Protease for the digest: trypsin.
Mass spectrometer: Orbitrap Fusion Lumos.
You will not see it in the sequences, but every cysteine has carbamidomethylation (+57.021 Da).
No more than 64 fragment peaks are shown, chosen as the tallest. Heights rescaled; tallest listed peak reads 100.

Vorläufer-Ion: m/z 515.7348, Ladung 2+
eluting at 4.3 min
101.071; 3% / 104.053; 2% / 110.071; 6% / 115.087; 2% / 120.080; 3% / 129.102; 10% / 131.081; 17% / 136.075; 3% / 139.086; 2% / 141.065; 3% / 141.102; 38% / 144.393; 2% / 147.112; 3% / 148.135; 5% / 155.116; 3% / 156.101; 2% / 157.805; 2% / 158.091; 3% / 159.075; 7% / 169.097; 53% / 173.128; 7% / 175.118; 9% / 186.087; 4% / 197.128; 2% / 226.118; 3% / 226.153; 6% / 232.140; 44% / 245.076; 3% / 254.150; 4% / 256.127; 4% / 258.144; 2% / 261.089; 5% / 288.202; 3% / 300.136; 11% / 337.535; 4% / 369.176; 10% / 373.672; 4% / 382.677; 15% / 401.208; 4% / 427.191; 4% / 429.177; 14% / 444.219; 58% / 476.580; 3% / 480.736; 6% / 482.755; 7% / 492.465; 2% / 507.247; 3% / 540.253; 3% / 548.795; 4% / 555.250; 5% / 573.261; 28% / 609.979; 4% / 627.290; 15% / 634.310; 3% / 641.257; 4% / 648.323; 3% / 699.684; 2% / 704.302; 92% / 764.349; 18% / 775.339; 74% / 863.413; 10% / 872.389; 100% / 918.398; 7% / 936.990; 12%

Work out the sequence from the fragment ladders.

The neutral mass calculated from the precursor m/z 515.7348 and charge 2+ is 1029.455 Da.

y ions, from the C-terminus, starting at water plus a proton (19.018):
y1 175.118: +156.100 = R
y2 232.140: +57.022 = G
y4 444.219: +212.079 = maybe D + P; order not shown
y5 573.261: +129.042 = E
y6 704.302: +131.041 = M
y7 775.339: +71.037 = A
y8 872.389: +97.050 = P
From the last y ion up to MH+: 158.07 = maybe A + S, or G + T; order not shown

The b-ion series, read from the N-terminus, with a start of 1.007 (one proton):
b2 159.075: +158.068 = maybe A + S, or G + T; order not shown
b3 256.127: +97.052 = P

Sequence with mass gaps: [158.068 Da]PAME[212.079 Da]GR.

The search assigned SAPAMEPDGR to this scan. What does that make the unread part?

158.068 Da is SA, whose residues add up to 158.069.
212.079 Da is PD, whose residues add up to 212.080.
Total: 1029.455 Da calculated, 1029.455 Da from the precursor.

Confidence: very strong, 99%
Labelled peaks: 175.118 -> y1; 232.140 -> y2; 444.219 -> y4; 573.261 -> y5; 704.302 -> y6; 775.339 -> y7; 872.389 -> y8; 159.075 -> b2; 256.127 -> b3; 158.091 -> y1-NH3; 427.191 -> y4-NH3; 555.250 -> y5-H2O; 141.065 -> b2-H2O; 131.081 -> a2; 141.102 -> internal AP-CO; 169.097 -> internal AP; 261.089 -> internal ME; 300.136 -> internal PAM; 429.177 -> internal PAME; 641.257 -> internal PAMEPD; 104.053 -> immonium M